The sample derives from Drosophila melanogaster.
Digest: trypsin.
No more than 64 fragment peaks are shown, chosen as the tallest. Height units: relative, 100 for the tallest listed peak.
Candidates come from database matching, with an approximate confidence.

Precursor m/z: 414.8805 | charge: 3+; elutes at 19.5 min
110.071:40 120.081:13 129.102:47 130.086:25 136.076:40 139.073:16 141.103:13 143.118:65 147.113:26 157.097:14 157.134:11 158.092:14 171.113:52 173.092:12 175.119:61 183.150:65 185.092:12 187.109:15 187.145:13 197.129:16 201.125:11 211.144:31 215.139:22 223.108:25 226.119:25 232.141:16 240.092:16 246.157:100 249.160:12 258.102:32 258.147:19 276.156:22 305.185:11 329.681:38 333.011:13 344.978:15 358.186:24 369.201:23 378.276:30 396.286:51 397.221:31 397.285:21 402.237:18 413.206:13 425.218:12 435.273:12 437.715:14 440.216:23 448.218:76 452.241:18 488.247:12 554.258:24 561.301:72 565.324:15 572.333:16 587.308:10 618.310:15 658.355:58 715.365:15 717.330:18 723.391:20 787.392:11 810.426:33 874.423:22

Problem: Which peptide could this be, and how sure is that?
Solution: VATPSSALM[Oxidation]HGR - 99%

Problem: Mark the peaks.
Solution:
ion	m/z
H immonium	110.071
a2	143.118
y1-NH3	158.092
b2	171.113
y1	175.119
y2	232.141
y3	369.201
y8 2+	437.715
y4-CH4SO	452.241
y5-CH4SO	565.324
y7-CH4SO	723.391
y7	787.392
y8-CH4SO	810.426

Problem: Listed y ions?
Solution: y1, y2, y3, y7 and y8.

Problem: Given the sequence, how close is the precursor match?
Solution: That is an error of +0.8 ppm, since the calculated m/z is 414.8802.